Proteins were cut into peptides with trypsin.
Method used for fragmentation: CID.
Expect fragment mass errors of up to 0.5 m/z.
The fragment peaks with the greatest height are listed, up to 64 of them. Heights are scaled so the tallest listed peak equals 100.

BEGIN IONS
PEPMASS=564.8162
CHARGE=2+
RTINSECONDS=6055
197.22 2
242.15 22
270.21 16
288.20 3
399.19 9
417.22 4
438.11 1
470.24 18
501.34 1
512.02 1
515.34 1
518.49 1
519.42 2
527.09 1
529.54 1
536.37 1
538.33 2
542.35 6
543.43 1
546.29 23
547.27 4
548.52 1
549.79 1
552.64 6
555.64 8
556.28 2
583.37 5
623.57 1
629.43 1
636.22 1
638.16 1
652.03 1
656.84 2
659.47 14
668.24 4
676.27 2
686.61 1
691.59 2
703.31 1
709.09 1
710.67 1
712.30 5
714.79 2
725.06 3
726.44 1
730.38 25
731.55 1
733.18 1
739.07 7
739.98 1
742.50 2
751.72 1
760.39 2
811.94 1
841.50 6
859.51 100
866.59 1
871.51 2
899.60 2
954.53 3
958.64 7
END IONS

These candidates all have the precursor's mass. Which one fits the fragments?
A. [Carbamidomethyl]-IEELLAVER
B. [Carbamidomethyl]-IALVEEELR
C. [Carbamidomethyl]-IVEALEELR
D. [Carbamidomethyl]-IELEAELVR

It is C, [Carbamidomethyl]-IVEALEELR. Number of matched b and y ions: 4 for A, 9 for B, 14 for C and 4 for D.

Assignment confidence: 90%
Annotation:
  242.15 a2
  270.21 b2
  288.20 y2
  399.19 b3
  417.22 y3
  470.24 b4
  546.29 y4
  547.27 y4 iso1
  555.64 parent-H2O(2+)
  583.37 b5
  659.47 y5
  730.38 y6
  731.55 y6 iso1
  859.51 y7
  954.53 b8
  958.64 y8